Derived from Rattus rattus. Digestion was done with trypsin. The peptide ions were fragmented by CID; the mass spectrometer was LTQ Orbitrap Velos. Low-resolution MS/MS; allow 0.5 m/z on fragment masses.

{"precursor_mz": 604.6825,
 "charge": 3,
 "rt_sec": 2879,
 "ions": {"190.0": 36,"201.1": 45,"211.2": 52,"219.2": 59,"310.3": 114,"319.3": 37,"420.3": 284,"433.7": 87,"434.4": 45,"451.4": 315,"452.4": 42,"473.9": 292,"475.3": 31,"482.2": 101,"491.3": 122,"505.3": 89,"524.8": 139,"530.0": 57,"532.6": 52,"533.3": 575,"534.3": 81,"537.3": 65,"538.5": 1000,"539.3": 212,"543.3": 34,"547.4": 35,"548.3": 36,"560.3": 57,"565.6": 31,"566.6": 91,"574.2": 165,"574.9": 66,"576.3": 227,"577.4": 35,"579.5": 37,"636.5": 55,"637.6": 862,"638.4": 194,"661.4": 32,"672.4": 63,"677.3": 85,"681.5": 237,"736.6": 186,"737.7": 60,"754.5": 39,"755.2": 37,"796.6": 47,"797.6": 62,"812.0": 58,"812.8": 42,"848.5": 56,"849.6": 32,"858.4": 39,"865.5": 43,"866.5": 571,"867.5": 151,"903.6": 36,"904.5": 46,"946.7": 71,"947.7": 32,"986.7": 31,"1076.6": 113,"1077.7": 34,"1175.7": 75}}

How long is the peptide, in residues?
10 residues.

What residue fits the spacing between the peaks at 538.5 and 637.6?
That is a gap of 99.1, so it matches valine (V) (residue mass 99.1).

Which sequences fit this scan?
1. [Acetyl]-M[Oxidation]EDK[iTRAQ8plex]PLVVSK[iTRAQ8plex]	99%

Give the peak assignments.
451.4 y1 +K[iTRAQ8plex]; 538.5 y2 +S; 637.6 y3 +V; 736.6 y4 +V; 946.7 y6 +PL; 812.0 y9++ +EDK[iTRAQ8plex]; 190.0 b1 +[Acetyl]-M[Oxidation]; 866.5 b4 +EDK[iTRAQ8plex]; 433.7 b4++; 482.2 b5++ +P; 1076.6 b6 +L; 1175.7 b7 +V; 848.5 b4-H2O; 672.4 b9-H2O++; 473.9 y6++ or b5-NH3++; 452.4 y1 iso1; 539.3 y2 iso1; 638.4 y3 iso1; 737.7 y4 iso1; 867.5 b4 iso1; 947.7 y6 iso1; 1077.7 b6 iso1

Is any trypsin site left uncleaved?
There are none.

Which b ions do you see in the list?
b1, b4, b5, b6 and b7.

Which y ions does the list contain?
y1, y2, y3, y4, y6 and y9.

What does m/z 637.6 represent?
The peak at m/z 637.6 comes from y3, that is, the last 3 residues (VSK), charge 1+.